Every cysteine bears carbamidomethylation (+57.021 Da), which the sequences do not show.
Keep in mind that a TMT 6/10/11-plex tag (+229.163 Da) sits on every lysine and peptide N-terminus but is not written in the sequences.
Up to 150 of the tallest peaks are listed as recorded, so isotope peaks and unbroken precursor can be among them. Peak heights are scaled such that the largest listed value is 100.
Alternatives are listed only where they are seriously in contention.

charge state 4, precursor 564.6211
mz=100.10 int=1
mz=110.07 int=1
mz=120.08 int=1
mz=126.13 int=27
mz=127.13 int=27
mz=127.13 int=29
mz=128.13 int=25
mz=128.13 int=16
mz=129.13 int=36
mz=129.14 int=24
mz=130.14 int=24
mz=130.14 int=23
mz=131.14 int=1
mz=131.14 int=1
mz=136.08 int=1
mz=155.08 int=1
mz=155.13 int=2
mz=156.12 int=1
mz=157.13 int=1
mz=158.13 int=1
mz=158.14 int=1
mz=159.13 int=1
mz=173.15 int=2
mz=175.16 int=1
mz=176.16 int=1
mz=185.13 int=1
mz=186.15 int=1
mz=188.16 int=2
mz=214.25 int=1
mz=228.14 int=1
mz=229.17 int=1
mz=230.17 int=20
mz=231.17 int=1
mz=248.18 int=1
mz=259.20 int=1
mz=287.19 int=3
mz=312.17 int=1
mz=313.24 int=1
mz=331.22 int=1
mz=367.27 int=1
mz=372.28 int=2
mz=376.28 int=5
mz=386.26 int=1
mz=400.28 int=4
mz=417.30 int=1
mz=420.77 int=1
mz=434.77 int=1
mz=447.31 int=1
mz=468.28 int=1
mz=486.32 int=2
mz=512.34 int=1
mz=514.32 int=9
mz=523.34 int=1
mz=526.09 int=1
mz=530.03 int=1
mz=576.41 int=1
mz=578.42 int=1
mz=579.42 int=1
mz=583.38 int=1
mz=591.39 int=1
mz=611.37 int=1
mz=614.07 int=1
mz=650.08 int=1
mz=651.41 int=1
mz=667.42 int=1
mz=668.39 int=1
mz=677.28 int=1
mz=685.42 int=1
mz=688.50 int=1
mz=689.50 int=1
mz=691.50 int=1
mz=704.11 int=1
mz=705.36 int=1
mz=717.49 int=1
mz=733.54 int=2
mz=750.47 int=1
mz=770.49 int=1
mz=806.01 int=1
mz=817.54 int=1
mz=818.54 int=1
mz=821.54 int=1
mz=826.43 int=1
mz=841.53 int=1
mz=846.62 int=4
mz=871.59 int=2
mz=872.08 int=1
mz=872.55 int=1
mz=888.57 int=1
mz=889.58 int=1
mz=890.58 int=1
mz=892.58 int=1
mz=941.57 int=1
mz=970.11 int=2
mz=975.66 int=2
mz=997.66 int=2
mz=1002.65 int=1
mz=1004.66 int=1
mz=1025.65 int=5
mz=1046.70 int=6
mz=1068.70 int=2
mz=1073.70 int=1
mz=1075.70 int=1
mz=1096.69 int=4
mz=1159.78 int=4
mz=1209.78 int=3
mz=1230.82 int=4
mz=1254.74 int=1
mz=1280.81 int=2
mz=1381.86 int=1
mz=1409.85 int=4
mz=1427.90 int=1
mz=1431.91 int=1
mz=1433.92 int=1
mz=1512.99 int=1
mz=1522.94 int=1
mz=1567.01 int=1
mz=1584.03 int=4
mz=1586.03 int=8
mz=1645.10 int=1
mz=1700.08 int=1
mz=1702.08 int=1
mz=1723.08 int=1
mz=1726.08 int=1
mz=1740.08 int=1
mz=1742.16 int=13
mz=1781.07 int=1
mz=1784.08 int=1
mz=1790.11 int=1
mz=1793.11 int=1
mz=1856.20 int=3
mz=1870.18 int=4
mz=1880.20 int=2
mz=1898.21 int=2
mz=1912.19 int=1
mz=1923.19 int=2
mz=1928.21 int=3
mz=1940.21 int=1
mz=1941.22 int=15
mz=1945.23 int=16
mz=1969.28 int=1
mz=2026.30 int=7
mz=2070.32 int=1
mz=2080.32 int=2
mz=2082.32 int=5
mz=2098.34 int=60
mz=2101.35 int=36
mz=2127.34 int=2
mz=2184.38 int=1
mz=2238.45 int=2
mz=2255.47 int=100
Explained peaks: 376.28 -> y_1 +K, 733.54 -> y_2 +K, 367.27 -> y_2++, 846.62 -> y_3 +I, 975.66 -> y_4 +E, 1046.70 -> y_5 +A, 1159.78 -> y_6 +I, 1230.82 -> y_7 +A, 530.03 -> y_8+++ +K, 1645.10 -> y_9 +G, 1742.16 -> y_10 +P, 871.59 -> y_10++, 1856.20 -> y_11 +N, 1969.28 -> y_12 +L, 287.19 -> b_1 +G, 400.28 -> b_2 +L, 514.32 -> b_3 +N, 611.37 -> b_4 +P, 668.39 -> b_5 +G, 1025.65 -> b_6 +K, 1096.69 -> b_7 +A, 1209.78 -> b_8 +I, 1280.81 -> b_9 +A, 1409.85 -> b_10 +E, 1522.94 -> b_11 +I, 1880.20 -> b_12 +K, 259.20 -> a_1, 372.28 -> a_2, 486.32 -> a_3, 583.38 -> a_4, 997.66 -> a_6, 1068.70 -> a_7, 1381.86 -> a_10, 2255.47 -> parent, 512.34 -> int PGK, 230.17 -> whole tag, 126.13 -> reporter, 127.13 -> reporter, 127.13 -> reporter, 128.13 -> reporter, 128.13 -> reporter, 129.13 -> reporter, 129.14 -> reporter, 130.14 -> reporter, 130.14 -> reporter, 131.14 -> reporter, 131.14 -> reporter, 231.17 -> whole tag iso1, 872.08 -> y_10++ iso1
ID: GLNPGKAIAEIKK
Estimated probability: 0.99
Error: +0.2 ppm
Share of listed intensity explained: 67%
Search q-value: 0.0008
Protein match: Succinate dehydrogenase [ubiquinone] iron-sulfur subunit, mitochondrial (SDHB, P21912)
Protein's organism: Homo sapiens
Observed mass: 2254.455 Da

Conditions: The sample under study is from Homo sapiens. Conditions of this sample: strain: iPSC line with NKX2-1 GFP and SFTPC tdTomato reporters; material: iPSC-derived alveolar epithelial type 2 cells; genotype: doxycycline-inducible KRAS G12D in AAVS1; extract: whole proteome; tmt mix: doxycycline vs vehicle. Peptides were produced with trypsin as the protease. What were the spectra measured on? Q Exactive HF-X. Charge deconvolution was applied to those fragments whose charge was readable.